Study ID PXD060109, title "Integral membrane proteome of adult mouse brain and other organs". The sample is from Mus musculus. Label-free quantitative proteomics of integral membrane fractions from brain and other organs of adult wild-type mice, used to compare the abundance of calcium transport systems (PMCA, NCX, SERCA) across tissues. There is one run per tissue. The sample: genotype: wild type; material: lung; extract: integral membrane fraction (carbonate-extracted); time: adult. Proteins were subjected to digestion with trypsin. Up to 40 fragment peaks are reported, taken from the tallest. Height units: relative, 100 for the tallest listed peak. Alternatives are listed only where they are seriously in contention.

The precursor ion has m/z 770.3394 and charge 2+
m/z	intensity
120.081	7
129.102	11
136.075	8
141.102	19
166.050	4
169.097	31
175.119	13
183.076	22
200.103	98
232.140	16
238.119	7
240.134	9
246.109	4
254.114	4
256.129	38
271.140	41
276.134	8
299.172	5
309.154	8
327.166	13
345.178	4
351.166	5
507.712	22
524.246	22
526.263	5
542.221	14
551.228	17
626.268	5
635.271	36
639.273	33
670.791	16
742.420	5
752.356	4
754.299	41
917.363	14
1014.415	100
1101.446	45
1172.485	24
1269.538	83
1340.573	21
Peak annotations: 175.119 = y1 | 232.140 = y2 | 524.246 = y4 | 639.273 = y5 | 754.299 = y6 | 917.363 = y7 | 1014.415 = y8 | 507.712 = y8 2+ | 1101.446 = y9 | 551.228 = y9 2+ | 1172.485 = y10 | 1269.538 = y11 | 635.271 = y11 2+ | 1340.573 = y12 | 670.791 = y12 2+ | 200.103 = b2 | 271.140 = b3 | 526.263 = b6 | 542.221 = y9-H2O 2+ | 626.268 = y11-H2O 2+ | 183.076 = b2-NH3 | 254.114 = b3-NH3 | 351.166 = b4-NH3 | 141.102 = int AP-CO | 169.097 = int AP | 238.119 = int PAS-H2O | 240.134 = int APA | 256.129 = int PAS | 327.166 = int APAS | 136.075 = imm Y
Suggested sequence: AQAPASPYN[+0.9840]DYEGR
Conf.: 99%
Alternatives: none
Modified residues: deamidation on N9; Formula: C66H94N18O25; Calculated mass: 1538.6638 Da; Bond coverage: 11 of 13; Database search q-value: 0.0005; Taxon: Mus musculus; Neutral mass: 1538.664 Da